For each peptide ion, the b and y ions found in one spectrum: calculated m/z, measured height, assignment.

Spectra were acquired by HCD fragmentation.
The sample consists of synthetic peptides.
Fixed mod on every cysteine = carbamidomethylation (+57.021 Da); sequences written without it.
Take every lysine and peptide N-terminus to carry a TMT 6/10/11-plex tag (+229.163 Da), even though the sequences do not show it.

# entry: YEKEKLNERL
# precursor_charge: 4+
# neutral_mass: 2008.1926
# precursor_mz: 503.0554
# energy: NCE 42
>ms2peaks
m_z 132.102, abundance 14, assignment y1
m_z 288.203, abundance 48, assignment y2
m_z 393.234, abundance 24, assignment b1
m_z 417.246, abundance 10, assignment y3
m_z 440.271, abundance 29, assignment b3++
m_z 455.950, abundance 57, assignment b5+++
m_z 493.644, abundance 33, assignment b6+++
m_z 496.648, abundance 10, assignment y8+++
m_z 501.319, abundance 14, assignment y6++
m_z 504.792, abundance 29, assignment b4++
m_z 522.276, abundance 14, assignment b2
m_z 531.289, abundance 24, assignment y4
m_z 531.659, abundance 57, assignment b7+++
m_z 539.663, abundance 10, assignment y9+++
m_z 565.840, abundance 5, assignment y7++
m_z 574.673, abundance 100, assignment b8+++
m_z 644.373, abundance 14, assignment y5

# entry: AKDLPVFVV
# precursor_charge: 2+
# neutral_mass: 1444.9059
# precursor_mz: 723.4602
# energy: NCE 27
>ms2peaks
m_z 217.155, abundance 4, assignment y2
m_z 364.223, abundance 1, assignment y3
m_z 443.792, abundance 12, assignment b4++
m_z 492.318, abundance 5, assignment b5++
m_z 541.852, abundance 39, assignment b6++
m_z 560.344, abundance 4, assignment y5
m_z 615.387, abundance 86, assignment b7++
m_z 664.921, abundance 100, assignment b8++
m_z 673.428, abundance 7, assignment y6
m_z 773.492, abundance 11, assignment b3
m_z 886.576, abundance 5, assignment b4
m_z 1082.697, abundance 4, assignment b6
m_z 1229.766, abundance 2, assignment b7

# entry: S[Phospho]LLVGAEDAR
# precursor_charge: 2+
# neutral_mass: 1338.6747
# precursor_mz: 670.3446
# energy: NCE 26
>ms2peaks
m_z 175.119, abundance 21, assignment y1
m_z 246.156, abundance 100, assignment y2
m_z 361.183, abundance 5, assignment y3
m_z 397.169, abundance 10, assignment b1
m_z 510.253, abundance 1, assignment b2
m_z 561.263, abundance 1, assignment y5
m_z 618.284, abundance 9, assignment y6
m_z 623.337, abundance 6, assignment b3
m_z 717.353, abundance 5, assignment y7
m_z 722.405, abundance 6, assignment b4
m_z 830.437, abundance 3, assignment y8
m_z 850.464, abundance 1, assignment b6
m_z 943.521, abundance 4, assignment y9
m_z 979.506, abundance 1, assignment b7
m_z 1094.533, abundance 8, assignment b8
m_z 1165.570, abundance 2, assignment b9

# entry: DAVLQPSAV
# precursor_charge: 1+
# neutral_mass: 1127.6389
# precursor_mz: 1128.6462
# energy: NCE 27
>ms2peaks
m_z 345.197, abundance 3, assignment b1
m_z 373.208, abundance 6, assignment y4
m_z 416.234, abundance 6, assignment b2
m_z 501.267, abundance 2, assignment y5
m_z 515.303, abundance 23, assignment b3
m_z 628.387, abundance 29, assignment b4
m_z 756.445, abundance 100, assignment b5
m_z 853.498, abundance 1, assignment b6
m_z 940.530, abundance 4, assignment b7
m_z 1011.567, abundance 6, assignment b8